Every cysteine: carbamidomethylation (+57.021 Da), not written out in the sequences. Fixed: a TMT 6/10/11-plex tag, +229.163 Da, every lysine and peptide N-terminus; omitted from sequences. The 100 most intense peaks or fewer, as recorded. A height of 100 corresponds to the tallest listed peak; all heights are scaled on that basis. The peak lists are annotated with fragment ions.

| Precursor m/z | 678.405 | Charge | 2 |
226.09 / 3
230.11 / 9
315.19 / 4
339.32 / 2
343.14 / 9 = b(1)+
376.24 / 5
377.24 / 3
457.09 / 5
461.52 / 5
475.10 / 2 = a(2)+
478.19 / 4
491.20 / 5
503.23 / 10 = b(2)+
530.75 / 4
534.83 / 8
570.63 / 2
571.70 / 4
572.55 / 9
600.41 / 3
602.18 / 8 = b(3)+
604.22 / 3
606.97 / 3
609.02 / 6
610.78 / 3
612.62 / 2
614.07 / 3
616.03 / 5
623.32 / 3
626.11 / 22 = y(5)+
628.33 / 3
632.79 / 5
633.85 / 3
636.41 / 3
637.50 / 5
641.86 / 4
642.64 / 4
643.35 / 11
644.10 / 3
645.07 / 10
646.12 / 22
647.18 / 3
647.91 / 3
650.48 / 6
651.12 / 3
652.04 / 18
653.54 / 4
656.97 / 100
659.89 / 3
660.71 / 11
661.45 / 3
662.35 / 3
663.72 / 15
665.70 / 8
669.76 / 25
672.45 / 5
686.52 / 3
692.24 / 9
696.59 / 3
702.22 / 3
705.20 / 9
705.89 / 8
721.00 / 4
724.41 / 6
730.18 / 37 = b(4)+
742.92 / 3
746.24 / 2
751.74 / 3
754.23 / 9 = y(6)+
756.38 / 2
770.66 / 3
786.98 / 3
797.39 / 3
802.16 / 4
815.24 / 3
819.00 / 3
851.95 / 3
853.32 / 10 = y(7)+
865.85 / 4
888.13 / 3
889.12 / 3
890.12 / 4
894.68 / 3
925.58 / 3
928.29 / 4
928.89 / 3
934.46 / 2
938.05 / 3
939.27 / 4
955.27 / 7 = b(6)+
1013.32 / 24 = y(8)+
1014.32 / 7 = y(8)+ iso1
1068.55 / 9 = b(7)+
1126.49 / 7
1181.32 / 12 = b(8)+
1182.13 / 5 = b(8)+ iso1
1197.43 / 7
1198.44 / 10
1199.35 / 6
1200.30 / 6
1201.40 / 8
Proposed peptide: LCVQPQLLR, probability 0.99
Chemical formula: C57[13C]4H107N16[15N]O15S; Calculated mass: 1354.7958 Da; Share of listed intensity explained: 24%; Backbone bonds with an ion: 7 of 8; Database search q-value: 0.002; Protein match: Protein MON2 homolog (Mon2, Q80TL7); Measured neutral mass: 1354.795 Da

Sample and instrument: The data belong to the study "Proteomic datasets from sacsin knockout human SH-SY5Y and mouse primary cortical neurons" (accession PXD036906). Sample: Mus musculus. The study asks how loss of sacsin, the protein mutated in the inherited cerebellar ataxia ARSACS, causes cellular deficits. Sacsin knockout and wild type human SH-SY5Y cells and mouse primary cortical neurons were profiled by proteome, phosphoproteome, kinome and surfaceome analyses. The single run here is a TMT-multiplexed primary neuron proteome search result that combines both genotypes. enzyme=trypsin. Fragmentation type: CID. MS2 resolution: low (0.5 m/z tolerance).